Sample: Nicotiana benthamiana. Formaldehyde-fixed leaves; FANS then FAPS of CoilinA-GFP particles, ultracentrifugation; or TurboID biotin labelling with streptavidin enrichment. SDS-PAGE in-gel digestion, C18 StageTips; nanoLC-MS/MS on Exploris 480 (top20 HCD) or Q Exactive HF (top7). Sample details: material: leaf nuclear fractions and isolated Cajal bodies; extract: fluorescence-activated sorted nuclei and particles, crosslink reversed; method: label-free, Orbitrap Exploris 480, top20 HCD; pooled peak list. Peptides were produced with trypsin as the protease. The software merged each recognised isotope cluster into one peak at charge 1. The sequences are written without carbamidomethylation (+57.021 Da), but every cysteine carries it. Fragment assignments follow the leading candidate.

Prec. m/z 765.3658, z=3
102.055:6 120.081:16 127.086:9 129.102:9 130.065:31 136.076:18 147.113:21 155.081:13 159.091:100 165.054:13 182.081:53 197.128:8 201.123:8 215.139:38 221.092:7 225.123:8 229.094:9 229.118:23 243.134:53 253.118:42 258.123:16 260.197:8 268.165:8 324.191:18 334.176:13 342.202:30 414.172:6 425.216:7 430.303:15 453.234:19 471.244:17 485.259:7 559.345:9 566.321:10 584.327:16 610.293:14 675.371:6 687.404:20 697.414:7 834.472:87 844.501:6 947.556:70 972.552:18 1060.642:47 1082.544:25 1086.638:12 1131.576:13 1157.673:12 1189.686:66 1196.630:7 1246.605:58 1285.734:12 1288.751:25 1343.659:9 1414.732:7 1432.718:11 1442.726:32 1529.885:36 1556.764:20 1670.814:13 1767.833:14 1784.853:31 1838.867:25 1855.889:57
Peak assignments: 102.055 imm E, 127.086 a(2), 136.076 imm Y, 155.081 b(2), 159.091 imm W, 182.081 y(1), 253.118 y(2), 268.165 b(3), 414.172 internal NNNA, 425.216 internal PVNN, 610.293 internal PVNNNA, 1131.576 b(11), 1246.605 b(12), 1343.659 b(13), 1414.732 a(14), 1442.726 b(14), 1556.764 b(15), 1670.814 b(16), 1767.833 b(17)-NH3, 1784.853 b(17), 1838.867 b(18)-NH3, 1855.889 b(18)
Best match: GPLENLADHLADPVNNNAWAY 99%
Theoretical neutral mass: 2293.0764 Da | Mass error: -0.3 ppm | Explained intensity: 39% | Observed mass: 2293.076 Da | Specificity: one end was not made by the enzyme | Residues whose order the peaks leave open: G1-P2, E4-A11